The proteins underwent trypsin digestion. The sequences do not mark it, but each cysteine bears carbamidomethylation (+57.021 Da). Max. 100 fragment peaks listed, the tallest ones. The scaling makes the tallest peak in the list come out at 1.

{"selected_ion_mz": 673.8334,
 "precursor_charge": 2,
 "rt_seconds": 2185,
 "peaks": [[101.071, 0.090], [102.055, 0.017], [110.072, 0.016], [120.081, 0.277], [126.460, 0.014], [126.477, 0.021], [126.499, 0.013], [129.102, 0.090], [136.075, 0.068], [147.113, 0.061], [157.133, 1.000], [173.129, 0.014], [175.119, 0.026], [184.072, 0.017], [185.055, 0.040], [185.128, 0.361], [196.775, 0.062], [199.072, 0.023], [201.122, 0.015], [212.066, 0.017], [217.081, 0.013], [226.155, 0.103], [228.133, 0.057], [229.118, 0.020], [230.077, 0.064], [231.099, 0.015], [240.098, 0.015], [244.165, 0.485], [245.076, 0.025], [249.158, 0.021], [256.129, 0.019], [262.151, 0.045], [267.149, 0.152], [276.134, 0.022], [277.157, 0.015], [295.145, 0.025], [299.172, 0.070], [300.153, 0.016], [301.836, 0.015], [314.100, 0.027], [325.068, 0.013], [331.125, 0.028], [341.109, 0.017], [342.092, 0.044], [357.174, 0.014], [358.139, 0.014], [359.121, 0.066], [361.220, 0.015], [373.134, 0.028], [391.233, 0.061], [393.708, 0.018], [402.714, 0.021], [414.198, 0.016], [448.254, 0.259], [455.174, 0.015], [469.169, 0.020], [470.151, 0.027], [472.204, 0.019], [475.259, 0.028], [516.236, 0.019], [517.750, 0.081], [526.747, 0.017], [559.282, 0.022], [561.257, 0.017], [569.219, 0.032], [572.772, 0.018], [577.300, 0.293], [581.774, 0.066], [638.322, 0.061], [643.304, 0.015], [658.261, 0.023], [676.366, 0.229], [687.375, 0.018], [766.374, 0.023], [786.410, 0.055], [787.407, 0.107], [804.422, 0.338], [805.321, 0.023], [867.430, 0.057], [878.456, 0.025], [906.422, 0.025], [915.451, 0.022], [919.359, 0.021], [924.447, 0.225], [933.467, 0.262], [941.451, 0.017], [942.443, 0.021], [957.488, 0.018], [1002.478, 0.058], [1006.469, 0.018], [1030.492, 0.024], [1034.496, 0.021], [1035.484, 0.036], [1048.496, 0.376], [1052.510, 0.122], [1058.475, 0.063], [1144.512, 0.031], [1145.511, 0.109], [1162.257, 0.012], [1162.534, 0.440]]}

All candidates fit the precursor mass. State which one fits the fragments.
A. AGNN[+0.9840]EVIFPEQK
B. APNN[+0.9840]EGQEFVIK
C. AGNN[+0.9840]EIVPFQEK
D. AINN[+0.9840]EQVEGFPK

AINN[+0.9840]EQVEGFPK (D).

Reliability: almost certain
Explained peaks:
101.071,imm. Q
102.055,imm. E
120.081,imm. F
129.102,y1-H2O
147.113,y1
157.133,a2
185.128,b2
201.122,VE-CO internal
217.081,N[+0.9840]E-CO internal
226.155,y2-H2O
228.133,IN internal
229.118,VE internal
230.077,NN[+0.9840] internal
244.165,y2
245.076,N[+0.9840]E internal
299.172,b3
341.109,NN[+0.9840]E-H2O internal
357.174,EQV internal
359.121,NN[+0.9840]E internal
373.134,N[+0.9840]EQ internal
391.233,y3
393.708,y7-H2O++
402.714,y7++
414.198,b4
448.254,y4
472.204,INN[+0.9840]E internal
516.236,y9-NH3++
559.282,y5-H2O
572.772,y10-H2O++
577.300,y5
581.774,y10++
638.322,y11++
676.366,y6
786.410,y7-H2O
787.407,y7-NH3
804.422,y7
915.451,y8-H2O
933.467,y8
1030.492,y9-H2O
1048.496,y9
1144.512,y10-H2O
1145.511,y10-NH3
1162.534,y10